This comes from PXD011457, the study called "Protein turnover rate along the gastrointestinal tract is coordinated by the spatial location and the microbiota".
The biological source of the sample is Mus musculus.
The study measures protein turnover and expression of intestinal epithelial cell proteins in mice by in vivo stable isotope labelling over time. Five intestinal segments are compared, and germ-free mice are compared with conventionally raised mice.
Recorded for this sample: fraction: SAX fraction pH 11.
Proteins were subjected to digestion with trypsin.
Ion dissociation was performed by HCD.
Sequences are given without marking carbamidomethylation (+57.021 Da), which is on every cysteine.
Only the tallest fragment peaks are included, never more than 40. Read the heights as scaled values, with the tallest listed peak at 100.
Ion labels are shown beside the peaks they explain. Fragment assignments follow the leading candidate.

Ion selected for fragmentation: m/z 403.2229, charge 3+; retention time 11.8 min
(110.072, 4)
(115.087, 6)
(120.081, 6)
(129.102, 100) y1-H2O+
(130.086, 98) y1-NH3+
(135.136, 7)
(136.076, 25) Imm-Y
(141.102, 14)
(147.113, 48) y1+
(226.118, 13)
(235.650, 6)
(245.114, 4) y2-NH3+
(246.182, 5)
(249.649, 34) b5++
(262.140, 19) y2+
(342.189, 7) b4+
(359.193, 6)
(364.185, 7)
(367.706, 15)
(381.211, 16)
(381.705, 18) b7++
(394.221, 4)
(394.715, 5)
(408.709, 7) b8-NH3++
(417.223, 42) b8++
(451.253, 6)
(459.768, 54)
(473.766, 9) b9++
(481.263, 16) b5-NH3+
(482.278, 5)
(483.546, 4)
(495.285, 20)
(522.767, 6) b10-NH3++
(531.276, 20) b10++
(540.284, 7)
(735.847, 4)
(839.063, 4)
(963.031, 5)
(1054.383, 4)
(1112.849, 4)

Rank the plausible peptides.
#1 RGGARYTALDK, high